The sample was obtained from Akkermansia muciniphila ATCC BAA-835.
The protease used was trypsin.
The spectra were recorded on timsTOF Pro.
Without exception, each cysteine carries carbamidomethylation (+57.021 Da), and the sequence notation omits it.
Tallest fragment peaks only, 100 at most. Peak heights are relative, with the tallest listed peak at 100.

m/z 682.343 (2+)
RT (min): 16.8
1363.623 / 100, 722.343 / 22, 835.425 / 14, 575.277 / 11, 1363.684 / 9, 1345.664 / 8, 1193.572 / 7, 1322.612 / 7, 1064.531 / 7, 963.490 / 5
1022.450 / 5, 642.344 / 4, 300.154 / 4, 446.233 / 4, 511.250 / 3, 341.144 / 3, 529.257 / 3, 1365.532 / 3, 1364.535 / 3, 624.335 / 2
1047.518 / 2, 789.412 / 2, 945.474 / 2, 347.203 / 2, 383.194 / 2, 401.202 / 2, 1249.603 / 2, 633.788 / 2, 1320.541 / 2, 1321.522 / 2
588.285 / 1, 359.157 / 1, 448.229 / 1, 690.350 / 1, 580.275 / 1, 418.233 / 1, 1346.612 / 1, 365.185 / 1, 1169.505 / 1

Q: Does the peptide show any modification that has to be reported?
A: No, none to report.

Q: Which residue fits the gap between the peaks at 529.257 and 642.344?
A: Subtraction gives 113.087, which matches the residue mass of leucine or isoleucine (L/I) (113.084).

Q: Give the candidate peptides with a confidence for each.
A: AVETQLFEEAAR (0.99)

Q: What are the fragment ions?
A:
ion	m/z
y4	446.233
y5	575.277
y6	722.343
y7	835.425
y8	963.490
y9	1064.531
y10	1193.572
b3	300.154
b4	401.202
b5	529.257
b6	642.344
b7	789.412
y8-H2O	945.474
y10-H2O²⁺	588.285
b4-H2O	383.194
b5-H2O	511.250
b6-H2O	624.335
p	1363.684
internal-ETQ-H2O	341.144
internal-ETQ	359.157

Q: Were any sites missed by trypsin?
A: No, none.

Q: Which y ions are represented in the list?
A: y4, y5, y6, y7, y8, y9 and y10.

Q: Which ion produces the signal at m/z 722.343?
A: That peak, m/z 722.343, is y6: the last 6 residues (FEEAAR), charge 1+.